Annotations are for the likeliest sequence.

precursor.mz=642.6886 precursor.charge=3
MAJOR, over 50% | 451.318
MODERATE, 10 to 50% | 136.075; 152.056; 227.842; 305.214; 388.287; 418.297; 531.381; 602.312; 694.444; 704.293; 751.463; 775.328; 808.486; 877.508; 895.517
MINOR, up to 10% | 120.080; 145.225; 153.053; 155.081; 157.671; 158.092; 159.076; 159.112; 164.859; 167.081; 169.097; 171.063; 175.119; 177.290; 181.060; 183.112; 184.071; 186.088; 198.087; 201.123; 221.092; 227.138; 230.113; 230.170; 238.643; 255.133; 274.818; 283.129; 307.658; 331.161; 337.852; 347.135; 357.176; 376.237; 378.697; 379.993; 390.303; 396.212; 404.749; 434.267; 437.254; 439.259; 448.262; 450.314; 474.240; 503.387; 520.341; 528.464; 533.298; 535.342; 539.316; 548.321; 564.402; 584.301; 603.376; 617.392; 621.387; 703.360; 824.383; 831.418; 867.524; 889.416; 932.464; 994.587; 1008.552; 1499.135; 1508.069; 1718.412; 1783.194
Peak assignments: y1+ (451.318); b2+ (531.381); b6+ (895.517); b1+ (418.297); b6-H2O+ (877.508); b3+ (694.444); imm. Y (136.075); y2+ (602.312); b5+ (808.486); intact tag (305.214); b4+ (751.463); y3+ (703.360); y5+ (831.418); a1+ (390.303); internal TG (159.076); b7+ (994.587); a6+ (867.524); internal TGA (230.113); internal VT (201.123); internal YG (221.092); y6+ (932.464); y4-H2O++ (378.697); internal TGAT (331.161); a2+ (503.387); y2-H2O+ (584.301); internal VT-H2O (183.112)
Plausible peptides:
* [TMTpro]-IIYGGSVTGATC[Trioxidation]K[TMTpro]	high
Modified residues: a TMTpro tag on the N-terminus, trioxidation on C12 and a TMTpro tag on K13 | Formula: C71[13C]14H142N16[15N]4O27S | Calculated mass: 1925.0425 Da | Error: +0.8 ppm | Intensity explained: 63% | Backbone bonds with an ion: 11 of 12 | From protein: Triosephosphate isomerase (TPI1, P60174) | Protein's organism: Homo sapiens | Order taken from the database: G9-A10

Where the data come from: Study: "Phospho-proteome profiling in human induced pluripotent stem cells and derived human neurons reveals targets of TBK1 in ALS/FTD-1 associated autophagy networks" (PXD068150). Species: Homo sapiens. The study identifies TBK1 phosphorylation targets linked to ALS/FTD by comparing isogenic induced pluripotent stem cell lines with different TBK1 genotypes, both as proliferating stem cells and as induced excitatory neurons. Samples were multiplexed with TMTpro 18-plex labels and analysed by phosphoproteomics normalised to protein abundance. The sample: method: TMTpro 18-plex, Orbitrap HCD MS2. Protein cleavage by trypsin. For these spectra the fragmentation method was HCD.